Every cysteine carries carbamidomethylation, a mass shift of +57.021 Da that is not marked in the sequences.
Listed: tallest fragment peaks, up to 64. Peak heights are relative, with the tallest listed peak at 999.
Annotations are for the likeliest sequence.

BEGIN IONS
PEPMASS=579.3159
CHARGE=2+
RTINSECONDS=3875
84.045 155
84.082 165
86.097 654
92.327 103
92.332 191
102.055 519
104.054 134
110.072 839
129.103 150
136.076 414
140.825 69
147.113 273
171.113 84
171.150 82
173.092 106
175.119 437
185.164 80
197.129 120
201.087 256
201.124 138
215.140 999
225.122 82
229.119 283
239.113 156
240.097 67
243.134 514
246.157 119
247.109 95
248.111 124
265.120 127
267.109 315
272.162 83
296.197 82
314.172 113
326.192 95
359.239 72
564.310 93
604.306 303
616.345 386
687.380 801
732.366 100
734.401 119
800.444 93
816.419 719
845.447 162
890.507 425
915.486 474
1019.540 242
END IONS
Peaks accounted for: immonium E-H2O (84.05) | immonium L/I (86.10) | a1 (102.06) | internal-EA-CO (173.09) | y1 (175.12) | internal-EA (201.09) | internal-VE-CO (201.12) | a2 (215.14) | b2-H2O (225.12) | internal-VE (229.12) | b2 (243.13) | y2 (246.16) | internal-ELA (314.17) | y3 (359.24) | y5 (616.35) | y6 (687.38) | y7 (816.42) | y8 (915.49)
Candidate: ELVEAQELAR
How sure: 99%
Other contenders: -
Mods: none
Matched intensity: 56%
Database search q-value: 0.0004
Source protein: Sarcolemmal membrane-associated protein (Slmap, Q3URD3)
Protein positions: 522-531
Stretches of unproven order: E1-L2, Q6-E7

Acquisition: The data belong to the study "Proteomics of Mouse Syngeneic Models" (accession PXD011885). The sample comes from Mus musculus. Lysis in 100 mM sodium carbonate; 20,000 g pellet as membrane fraction solubilised in RIPA; FASP digestion with trypsin/LysC; nano-LC C18 EASY-Spray column on Q Exactive, label-free (LFQ). Sample conditions: strain: F9; tumor type: teratocarcinoma; extract: membrane-enriched fraction. The digesting enzyme was trypsin. Instrument: Q Exactive; fragmentation: HCD.